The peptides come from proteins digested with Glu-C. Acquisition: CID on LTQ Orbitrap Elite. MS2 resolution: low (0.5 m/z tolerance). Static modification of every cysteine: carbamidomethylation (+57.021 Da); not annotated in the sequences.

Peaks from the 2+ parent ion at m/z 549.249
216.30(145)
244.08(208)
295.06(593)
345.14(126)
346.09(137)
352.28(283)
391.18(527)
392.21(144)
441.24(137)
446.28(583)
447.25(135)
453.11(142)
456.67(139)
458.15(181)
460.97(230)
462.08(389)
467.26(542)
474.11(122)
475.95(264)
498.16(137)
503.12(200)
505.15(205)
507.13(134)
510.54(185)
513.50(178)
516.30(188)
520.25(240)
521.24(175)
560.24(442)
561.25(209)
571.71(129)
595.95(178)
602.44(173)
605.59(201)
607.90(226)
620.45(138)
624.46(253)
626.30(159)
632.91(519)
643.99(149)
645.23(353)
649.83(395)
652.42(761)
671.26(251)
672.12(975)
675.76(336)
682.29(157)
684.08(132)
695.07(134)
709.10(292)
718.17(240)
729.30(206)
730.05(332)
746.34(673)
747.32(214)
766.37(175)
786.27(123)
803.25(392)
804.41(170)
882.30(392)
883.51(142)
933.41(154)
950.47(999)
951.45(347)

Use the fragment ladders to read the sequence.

With a charge of 2+, the precursor at m/z 549.249 amounts to 1096.483 Da as a neutral molecule.

y ladder (C-terminus first), start = water + proton (19.018):
y2 295.06: +276.04 = perhaps E + F, or E + M(+15.99), or L/I + Y (order unknown)
y3 352.28: +57.22 = G
y5 652.42: +300.14 = perhaps H + Y, or N + W (order unknown)
y7 882.30: +229.88 = perhaps D + D, or E + T, or M + V (order unknown)
Going from the last y ion to the whole peptide (MH+): 215.19 = perhaps K/Q + S, or N + T (order unknown)

b series, N-terminal end first, starting from the mass of a proton (1.007):
b2 216.30: +215.29 = perhaps K/Q + S, or N + T (order unknown)
b3 345.14: +128.84 = E
b4 446.28: +101.14 = T
b5 560.24: +113.96 = N
b6 746.34: +186.10 = W
b7 803.25: +56.91 = G
b8 950.47: +147.22 = F
Last b -> MH+ - H2O (whole peptide): 129.01 = E

What the steps support is <215.29>ETNWGFE; they leave the rest open.

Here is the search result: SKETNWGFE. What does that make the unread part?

215.29 = SK (calculated 215.127)
Its calculated mass is 1096.483 Da, and the precursor gives 1096.483.

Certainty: high
Fragment assignments:
y2 295.06
y3 352.28
y5 652.42
y7 882.30
b2 216.30
b3 345.14
b4 446.28
b5 560.24
b6 746.34
b7 803.25
b8 950.47
y4-18 520.25
b6-17 729.30
b7-17 786.27
b8-17 933.41
b4 isotope 447.25
b5 isotope 561.25
b6 isotope 747.32
b7 isotope 804.41
b8 isotope 951.45